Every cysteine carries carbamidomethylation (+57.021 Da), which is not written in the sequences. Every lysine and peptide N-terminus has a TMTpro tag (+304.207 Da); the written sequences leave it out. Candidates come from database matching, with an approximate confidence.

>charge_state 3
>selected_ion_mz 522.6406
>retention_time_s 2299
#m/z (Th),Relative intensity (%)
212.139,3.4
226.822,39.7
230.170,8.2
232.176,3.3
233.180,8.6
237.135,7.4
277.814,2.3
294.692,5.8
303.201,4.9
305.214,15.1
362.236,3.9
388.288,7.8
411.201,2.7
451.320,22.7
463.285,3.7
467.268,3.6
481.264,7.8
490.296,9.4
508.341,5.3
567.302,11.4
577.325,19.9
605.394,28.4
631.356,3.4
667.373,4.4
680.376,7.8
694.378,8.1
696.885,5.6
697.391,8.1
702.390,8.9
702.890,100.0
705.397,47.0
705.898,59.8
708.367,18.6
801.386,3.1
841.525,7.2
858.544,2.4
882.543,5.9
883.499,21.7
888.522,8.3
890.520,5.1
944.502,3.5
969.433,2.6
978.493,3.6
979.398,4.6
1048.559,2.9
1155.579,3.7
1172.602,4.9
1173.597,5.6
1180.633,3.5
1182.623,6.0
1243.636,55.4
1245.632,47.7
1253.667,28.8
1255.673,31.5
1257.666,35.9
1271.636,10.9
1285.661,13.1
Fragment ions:
605.394	y3+
451.320	y1+
577.325	b3+
708.367	b4+
305.214	intact tag
490.296	b2+
680.376	a4+
481.264	b6++
841.525	y5-NH3+
508.341	y2+
303.201	y3++
362.236	b1+
944.502	b6-NH3+
858.544	y5+
Call: GQSMPRPGK - 99%
Formula: C55[13C]14H118N16[15N]4O18S | Monoisotopic mass: 1564.9005 Da | Error: -0.3 ppm | From protein: Acyltransferase family protein (Bd2895, Q6MJ88) | Taxon: Bdellovibrio bacteriovorus | Order not shown by the fragments: P5-R6

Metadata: This one is from Bdellovibrio bacteriovorus HD100. Enzymatic digestion was performed using trypsin. Which instrument? Orbitrap Fusion Lumos.